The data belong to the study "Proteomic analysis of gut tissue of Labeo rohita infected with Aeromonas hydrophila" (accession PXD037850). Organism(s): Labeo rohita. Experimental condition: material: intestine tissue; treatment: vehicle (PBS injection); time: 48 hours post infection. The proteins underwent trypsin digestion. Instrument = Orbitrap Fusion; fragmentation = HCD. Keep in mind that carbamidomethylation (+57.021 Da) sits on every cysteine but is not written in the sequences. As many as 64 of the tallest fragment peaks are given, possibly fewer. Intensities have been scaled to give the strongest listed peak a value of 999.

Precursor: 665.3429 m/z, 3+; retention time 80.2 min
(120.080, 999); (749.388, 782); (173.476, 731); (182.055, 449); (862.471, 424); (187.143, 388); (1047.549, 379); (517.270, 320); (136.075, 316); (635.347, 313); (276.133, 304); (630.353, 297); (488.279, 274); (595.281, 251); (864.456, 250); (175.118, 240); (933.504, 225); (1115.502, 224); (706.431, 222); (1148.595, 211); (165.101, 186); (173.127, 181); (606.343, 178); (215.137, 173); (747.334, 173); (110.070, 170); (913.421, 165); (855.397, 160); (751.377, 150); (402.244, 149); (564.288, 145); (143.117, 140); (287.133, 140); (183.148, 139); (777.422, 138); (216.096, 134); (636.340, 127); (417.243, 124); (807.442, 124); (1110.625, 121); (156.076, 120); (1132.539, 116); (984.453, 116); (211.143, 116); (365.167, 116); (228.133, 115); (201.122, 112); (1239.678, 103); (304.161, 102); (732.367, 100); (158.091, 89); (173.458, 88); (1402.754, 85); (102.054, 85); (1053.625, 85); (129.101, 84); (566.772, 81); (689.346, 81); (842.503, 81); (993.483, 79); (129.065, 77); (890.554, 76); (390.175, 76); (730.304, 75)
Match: FQNAGTQVTNALNFAIER (prob. 0.99)
Modifications: none; Formula: C87H136N26O28; Explained intensity: 47%; Backbone bonds with an ion: 13 of 17; Protein match: Tryptophan 2,3-dioxygenase (TDO2, A0A498NRY6); Protein positions: 1163-1180; Taxon: Labeo rohita; Order not shown by the fragments: F1-Q2, A4-Q7
Matched peaks:
ion	m/z
y1	175.118
y2	304.161
y3	417.243
y4	488.279
y5	635.347
y6	749.388
y7	862.471
y8	933.504
y9	1047.549
y10	1148.595
b2	276.133
b3	390.175
b7	747.334
b11	1132.539
y1-NH3	158.091
y2-NH3	287.133
y6-NH3	732.367
b7-NH3	730.304
b11-NH3	1115.502
internal AG	129.065
internal VT-CO	173.127
internal VT	201.122
internal TN	216.096
internal QV	228.133
imm(E)	102.054
imm(F)	120.080